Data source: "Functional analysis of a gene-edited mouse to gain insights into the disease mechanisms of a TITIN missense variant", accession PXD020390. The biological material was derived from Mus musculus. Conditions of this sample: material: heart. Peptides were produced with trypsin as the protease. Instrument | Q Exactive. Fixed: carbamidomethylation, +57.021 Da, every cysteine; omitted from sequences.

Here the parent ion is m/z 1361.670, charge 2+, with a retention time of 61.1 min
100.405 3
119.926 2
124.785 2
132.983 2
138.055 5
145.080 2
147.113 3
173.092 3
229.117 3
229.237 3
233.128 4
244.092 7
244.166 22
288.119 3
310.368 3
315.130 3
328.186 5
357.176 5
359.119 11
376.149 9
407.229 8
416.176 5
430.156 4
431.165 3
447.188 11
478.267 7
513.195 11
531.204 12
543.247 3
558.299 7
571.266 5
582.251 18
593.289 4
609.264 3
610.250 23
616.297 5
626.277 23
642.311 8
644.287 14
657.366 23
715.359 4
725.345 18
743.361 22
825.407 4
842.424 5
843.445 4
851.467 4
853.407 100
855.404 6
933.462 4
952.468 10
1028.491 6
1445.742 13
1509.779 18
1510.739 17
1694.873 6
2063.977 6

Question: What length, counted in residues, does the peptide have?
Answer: A total of 25 residues.

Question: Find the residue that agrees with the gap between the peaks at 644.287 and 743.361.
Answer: The gap is 99.074, which matches valine (V), residue mass 99.068.

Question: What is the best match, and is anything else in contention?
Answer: {"TADQDLVVDAGQPLTM[+15.9949]VVPYDAYPK": "99%"}

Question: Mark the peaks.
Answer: y7 at 853.407 | int PLTM[+15.9949]VV at 657.366 | b6-H2O at 626.277 | int PYDAY at 610.250 | b7 at 743.361 | y2 at 244.166 | y13 at 1509.779 | b7-H2O at 725.345 | b6 at 644.287 | b5 at 531.204 | int PYDA at 447.188 | int DQD at 359.119 | b5-H2O at 513.195 | y8 at 952.468 | int PYD at 376.149 | y3 at 407.229 | int PLTM[+15.9949]V at 558.299 | y4 at 478.267 | int DQ at 244.092 | b10 at 1028.491 | int DLV at 328.186 | b4 at 416.176 | b8 at 842.424 | int QDL at 357.176 | a6 at 616.297 | int ADQD at 430.156 | b8-NH3 at 825.407 | y5 at 593.289 | a7 at 715.359 | int DL at 229.117 | b3 at 288.119 | int ADQ at 315.130 | y1 at 147.113 | b2 at 173.092

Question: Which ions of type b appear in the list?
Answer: b2, b3, b4, b5, b6, b7, b8 and b10.

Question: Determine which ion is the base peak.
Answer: At m/z 853.407: y7, corresponding to the last 7 residues (PYDAYPK), charge 1+.